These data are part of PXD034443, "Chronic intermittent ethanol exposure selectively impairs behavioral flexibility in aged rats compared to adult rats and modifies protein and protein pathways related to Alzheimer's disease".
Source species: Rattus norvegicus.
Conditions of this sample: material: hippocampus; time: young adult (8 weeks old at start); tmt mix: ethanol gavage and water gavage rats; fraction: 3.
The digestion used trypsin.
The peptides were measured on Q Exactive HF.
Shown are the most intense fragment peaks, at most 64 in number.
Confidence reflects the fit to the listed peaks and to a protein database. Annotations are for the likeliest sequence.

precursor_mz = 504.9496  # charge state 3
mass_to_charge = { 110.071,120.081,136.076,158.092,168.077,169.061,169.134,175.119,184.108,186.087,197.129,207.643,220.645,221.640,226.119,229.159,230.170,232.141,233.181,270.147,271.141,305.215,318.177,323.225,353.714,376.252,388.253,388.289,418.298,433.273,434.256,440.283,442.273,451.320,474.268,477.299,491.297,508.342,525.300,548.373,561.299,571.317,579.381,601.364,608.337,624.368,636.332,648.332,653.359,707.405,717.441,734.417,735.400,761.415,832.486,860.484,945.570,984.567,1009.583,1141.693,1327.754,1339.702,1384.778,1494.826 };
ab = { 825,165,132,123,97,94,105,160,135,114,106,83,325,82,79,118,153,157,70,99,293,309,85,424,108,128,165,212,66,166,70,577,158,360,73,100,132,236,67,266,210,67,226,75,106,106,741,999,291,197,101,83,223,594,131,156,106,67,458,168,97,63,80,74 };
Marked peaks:
  136.076 Y immonium
  158.092 y_1-NH3
  175.119 y_1
  232.141 y_2
  305.215 whole tag
  433.273 b_1
  474.268 y_4
  561.299 y_5
  636.332 b_3-NH3
  648.332 y_6
  653.359 b_3
  734.417 b_4-H2O
  735.400 b_4-NH3
  761.415 y_7
  860.484 y_8
ID: [TMTpro]-QGYVLSSIEGR
Conf.: 0.99
Mass error: +0.1 ppm
Explained intensity: 35%
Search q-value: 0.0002
Source protein: BUB3 mitotic checkpoint protein (Bub3, A0A8I5ZYB5)
Position in protein: 192-202
Organism: Rattus norvegicus
Neutral mass: 1511.827 Da
Order not shown by the fragments: G2-Y3, I8-E9